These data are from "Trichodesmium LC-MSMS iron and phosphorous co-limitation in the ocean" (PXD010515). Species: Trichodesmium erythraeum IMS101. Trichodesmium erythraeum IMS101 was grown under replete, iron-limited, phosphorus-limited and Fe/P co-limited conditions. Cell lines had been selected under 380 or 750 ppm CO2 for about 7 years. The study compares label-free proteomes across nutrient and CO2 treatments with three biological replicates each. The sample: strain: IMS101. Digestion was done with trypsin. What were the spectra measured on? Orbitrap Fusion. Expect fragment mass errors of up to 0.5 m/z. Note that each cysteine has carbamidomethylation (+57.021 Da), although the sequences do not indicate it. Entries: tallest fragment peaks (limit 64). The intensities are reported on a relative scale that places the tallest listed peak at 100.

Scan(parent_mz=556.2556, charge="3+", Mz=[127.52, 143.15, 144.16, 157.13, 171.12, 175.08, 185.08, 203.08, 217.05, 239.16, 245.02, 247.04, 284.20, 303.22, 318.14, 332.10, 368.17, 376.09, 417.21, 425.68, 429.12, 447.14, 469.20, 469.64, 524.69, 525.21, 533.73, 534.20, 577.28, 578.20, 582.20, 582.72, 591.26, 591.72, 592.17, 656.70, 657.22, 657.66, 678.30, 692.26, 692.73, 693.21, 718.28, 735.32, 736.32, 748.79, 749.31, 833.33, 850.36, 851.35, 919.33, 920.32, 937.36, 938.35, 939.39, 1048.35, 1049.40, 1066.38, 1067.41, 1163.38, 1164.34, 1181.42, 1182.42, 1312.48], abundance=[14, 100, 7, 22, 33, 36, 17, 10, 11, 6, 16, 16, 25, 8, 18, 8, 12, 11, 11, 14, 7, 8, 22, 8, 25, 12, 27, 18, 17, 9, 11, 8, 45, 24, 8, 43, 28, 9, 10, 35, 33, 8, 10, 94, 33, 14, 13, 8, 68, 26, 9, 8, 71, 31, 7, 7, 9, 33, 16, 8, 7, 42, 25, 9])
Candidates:
  GILAMDESN[+0.9840]GTCNKR 0.99
Mods: deamidation on N9; Theoretical neutral mass: 1665.7451 Da; Mass error: -0.1 ppm; Bonds covered: 13 of 14; Source protein: Probable fructose-bisphosphate aldolase class 1 (Tery_1687, Q114W6); Taxon: Trichodesmium erythraeum; Precursor neutral mass: 1665.745 Da
Identified fragments: a2 (143.15), y1-H2O (157.13), b2 (171.12), y1 (175.08), b3 (284.20), y2 (303.22), y6^2 (368.17), y3 (417.21), y7^2 (425.68), y8^2 (469.20), y9-H2O^2 (524.69), y9^2 (533.73), y4 (577.28), y10-H2O^2 (582.20), y10^2 (591.26), y11^2 (656.70), y5 (678.30), y12^2 (692.26), y6-NH3 (718.28), y6 (735.32), y6+i (736.32), y13^2 (748.79), y7-NH3 (833.33), y7 (850.36), y7+i (851.35), y8-H2O (919.33), y8 (937.36), y8+i (938.35), y9-H2O (1048.35), y9-NH3 (1049.40), y9 (1066.38), y9+i (1067.41), y10-H2O (1163.38), y10-H2O+i (1164.34), y10 (1181.42), y10+i (1182.42), y11 (1312.48)